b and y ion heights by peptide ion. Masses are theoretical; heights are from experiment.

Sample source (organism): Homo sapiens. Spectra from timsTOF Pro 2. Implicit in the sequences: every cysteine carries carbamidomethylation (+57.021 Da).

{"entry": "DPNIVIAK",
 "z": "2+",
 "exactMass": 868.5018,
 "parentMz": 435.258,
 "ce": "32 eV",
 "mz_array": [327.13, 331.23, 430.30, 440.21, 543.39, 657.43],
 "intensity_array": [24.9, 100.0, 33.6, 44.1, 41.5, 17.5],
 "annotation": ["b(3)", "y(3)", "y(4)", "b(4)", "y(5)", "y(6)"]}

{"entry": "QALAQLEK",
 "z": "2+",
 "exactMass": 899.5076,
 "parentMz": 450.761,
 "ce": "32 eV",
 "mz_array": [313.19, 512.28, 517.30, 588.34, 625.37, 701.42, 772.46],
 "intensity_array": [88.4, 56.8, 11.6, 89.5, 100.0, 35.8, 77.9],
 "annotation": ["b(3)", "b(5)", "y(4)", "y(5)", "b(6)", "y(6)", "y(7)"]}

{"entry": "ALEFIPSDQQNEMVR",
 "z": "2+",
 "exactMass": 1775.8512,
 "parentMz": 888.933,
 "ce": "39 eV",
 "mz_array": [314.17, 405.23, 461.24, 574.32, 648.31, 671.38, 758.41, 776.37, 1001.49, 1106.49, 1129.55, 1203.54, 1316.63, 1463.69, 1592.74],
 "intensity_array": [74.5, 32.6, 100.0, 42.3, 22.1, 31.8, 17.2, 12.0, 16.1, 21.7, 36.7, 48.3, 20.2, 22.9, 13.1],
 "annotation": ["b(3)", "y(3)", "b(4)", "b(5)", "y(5)", "b(6)", "b(7)", "y(6)", "b(9)", "y(9)", "b(10)", "y(10)", "y(11)", "y(12)", "y(13)"]}

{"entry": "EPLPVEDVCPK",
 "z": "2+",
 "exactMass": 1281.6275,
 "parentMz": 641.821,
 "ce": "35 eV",
 "mz_array": [244.17, 340.19, 404.20, 503.26, 618.29, 747.33, 780.38, 846.40, 943.46, 1039.48, 1056.54],
 "intensity_array": [76.5, 62.4, 100.0, 54.1, 62.4, 80.0, 43.5, 50.6, 90.6, 90.6, 57.7],
 "annotation": ["y(2)", "b(3)", "y(3)", "y(4)", "y(5)", "y(6)", "b(7)", "y(7)", "y(8)", "b(9)", "y(9)"]}

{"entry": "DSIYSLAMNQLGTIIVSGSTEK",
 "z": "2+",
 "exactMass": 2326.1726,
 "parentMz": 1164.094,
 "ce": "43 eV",
 "mz_array": [479.21, 566.25, 608.29, 679.33, 707.36, 750.37, 820.44, 881.41, 933.53, 1034.57, 1091.59, 1123.51, 1204.68, 1332.74],
 "intensity_array": [57.1, 98.8, 58.3, 98.8, 23.8, 100.0, 60.7, 32.2, 41.7, 57.1, 11.9, 53.6, 64.3, 71.4],
 "annotation": ["b(4)", "b(5)", "y(6)", "b(6)", "y(7)", "b(7)", "y(8)", "b(8)", "y(9)", "y(10)", "y(11)", "b(10)", "y(12)", "y(13)"]}

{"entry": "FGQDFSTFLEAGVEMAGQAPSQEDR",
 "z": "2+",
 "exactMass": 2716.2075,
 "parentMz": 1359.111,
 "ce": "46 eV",
 "mz_array": [547.25, 634.28, 731.33, 802.37, 987.45, 1058.49, 1172.53, 1318.57, 1399.65, 1474.66],
 "intensity_array": [54.4, 50.0, 76.7, 50.0, 28.9, 55.6, 26.7, 11.1, 100.0, 45.6],
 "annotation": ["y(4)", "y(5)", "y(6)", "y(7)", "y(9)", "y(10)", "b(10)", "y(12)", "b(13)", "y(14)"]}

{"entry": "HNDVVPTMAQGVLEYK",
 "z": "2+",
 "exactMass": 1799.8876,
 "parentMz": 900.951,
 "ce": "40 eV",
 "mz_array": [252.11, 310.18, 439.22, 466.20, 565.27, 708.39, 1139.58, 1150.53, 1236.63, 1249.60, 1335.70, 1549.79],
 "intensity_array": [75.0, 70.5, 100.0, 77.3, 81.8, 87.5, 11.4, 10.2, 68.2, 67.0, 73.9, 28.4],
 "annotation": ["b(2)", "y(2)", "y(3)", "b(4)", "b(5)", "y(6)", "y(10)", "b(11)", "y(11)", "b(12)", "y(12)", "y(14)"]}

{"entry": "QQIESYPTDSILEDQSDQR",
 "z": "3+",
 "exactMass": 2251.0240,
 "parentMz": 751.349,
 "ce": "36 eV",
 "mz_array": [257.12, 303.18, 418.20, 499.25, 505.24, 633.30, 748.32, 749.35, 877.36, 877.40, 990.45, 1103.53, 1149.51, 1190.56],
 "intensity_array": [39.2, 100.0, 62.5, 42.5, 44.2, 30.8, 71.7, 55.0, 32.5, 39.2, 37.5, 10.8, 30.8, 33.3],
 "annotation": ["b(2)", "y(2)", "y(3)", "b(4)", "y(4)", "y(5)", "y(6)", "b(6)", "y(7)", "y(15)^2+", "y(8)", "y(9)", "b(10)", "y(10)"]}